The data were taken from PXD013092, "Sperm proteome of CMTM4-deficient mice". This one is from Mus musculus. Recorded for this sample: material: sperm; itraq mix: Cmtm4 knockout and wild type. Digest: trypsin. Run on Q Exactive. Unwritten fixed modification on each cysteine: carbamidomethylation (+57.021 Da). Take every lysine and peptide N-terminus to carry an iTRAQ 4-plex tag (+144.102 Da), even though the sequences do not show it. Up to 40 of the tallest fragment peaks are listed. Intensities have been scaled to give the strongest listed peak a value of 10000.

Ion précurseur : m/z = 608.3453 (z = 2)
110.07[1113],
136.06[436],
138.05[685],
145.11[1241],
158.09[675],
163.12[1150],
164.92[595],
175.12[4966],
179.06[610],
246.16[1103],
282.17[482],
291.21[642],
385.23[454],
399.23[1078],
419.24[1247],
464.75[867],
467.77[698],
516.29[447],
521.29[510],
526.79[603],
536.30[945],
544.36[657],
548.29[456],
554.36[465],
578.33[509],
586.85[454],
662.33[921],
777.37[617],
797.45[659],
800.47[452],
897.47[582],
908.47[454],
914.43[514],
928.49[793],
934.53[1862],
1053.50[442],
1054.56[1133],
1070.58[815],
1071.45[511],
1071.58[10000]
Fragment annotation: y1 +R (175.12), y3 +ML (419.24), y4 +E (548.29), y5 +N (662.33), y6 +K (934.53), y6++ (467.77), b1 +H (282.17), b2 +K (554.36), b4 +NE (797.45), b4++ (399.23), b5 +M (928.49), b5++ (464.75), b6++ +L (521.29), y1-NH3 (158.09), KNE internal (516.29), H immonium (110.07), cleaved tag (145.11)
Leading candidate: HKNEMLR
How sure: very high
Molecular formula: C46[13C]6H90N16[15N]2O13S
Monoisotopic mass: 1214.6797 Da
Error: -3.0 ppm
Explained intensity: 43%
Bond coverage: 6 of 6
From protein: ATPase family AAA domain-containing protein 3A (Atad3a, Q925I1)
Species: Mus musculus
Residues the ladder does not order: none